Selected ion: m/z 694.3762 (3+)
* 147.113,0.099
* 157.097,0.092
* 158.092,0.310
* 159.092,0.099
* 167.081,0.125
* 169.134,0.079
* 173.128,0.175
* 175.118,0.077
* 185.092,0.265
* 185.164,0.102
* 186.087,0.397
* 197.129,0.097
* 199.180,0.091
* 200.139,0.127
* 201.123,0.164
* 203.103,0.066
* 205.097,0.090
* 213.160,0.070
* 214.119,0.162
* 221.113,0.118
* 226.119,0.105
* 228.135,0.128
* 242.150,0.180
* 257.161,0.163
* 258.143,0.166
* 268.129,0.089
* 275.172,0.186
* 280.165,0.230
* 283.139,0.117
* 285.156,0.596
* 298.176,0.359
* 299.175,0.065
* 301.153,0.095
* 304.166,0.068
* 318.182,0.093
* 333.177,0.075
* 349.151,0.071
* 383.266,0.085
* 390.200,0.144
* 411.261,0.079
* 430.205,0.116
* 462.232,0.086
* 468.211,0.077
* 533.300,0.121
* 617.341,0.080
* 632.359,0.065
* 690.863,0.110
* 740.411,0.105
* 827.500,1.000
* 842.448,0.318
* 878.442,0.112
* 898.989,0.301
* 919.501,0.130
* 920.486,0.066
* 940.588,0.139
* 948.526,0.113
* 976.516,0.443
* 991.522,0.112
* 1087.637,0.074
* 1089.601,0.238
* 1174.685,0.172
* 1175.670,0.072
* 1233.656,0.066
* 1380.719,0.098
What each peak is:
285.156	b3
186.087	b2
842.448	y14²⁺
158.092	a2
898.989	y15²⁺
275.172	y2
258.143	y2-NH3
257.161	a3
390.200	y3
948.526	y16²⁺
991.522	y8
878.442	y7
690.863	y11²⁺
740.411	y12²⁺
147.113	y1
1380.719	y11
318.182	int LGF
268.129	b3-NH3
617.341	y10²⁺
304.166	int GFV
1233.656	y10
Top hit: NAVLGFVFNKLNNFIDQK - 0.99
Mods: none; Bond coverage: 11 of 17; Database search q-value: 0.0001; Protein: Uncharacterized protein (PSYICH_LOCUS4746, A0A9P0CPG2); Precursor neutral mass: 2080.107 Da; Order taken from the database: N1-A2, G5-F6, N9-K10, N12-I15

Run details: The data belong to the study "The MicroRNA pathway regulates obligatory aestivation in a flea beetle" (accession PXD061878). In terms of species, the sample is from Psylliodes chrysocephalus. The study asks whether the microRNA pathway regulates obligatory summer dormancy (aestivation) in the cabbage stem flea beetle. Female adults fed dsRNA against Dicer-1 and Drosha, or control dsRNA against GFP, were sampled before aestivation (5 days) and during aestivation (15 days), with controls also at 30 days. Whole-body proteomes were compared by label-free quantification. Sample conditions: material: whole body, adult females (pool of 4). Protease for the digest: trypsin. Instrument used: Q Exactive. Fragmentation used: HCD.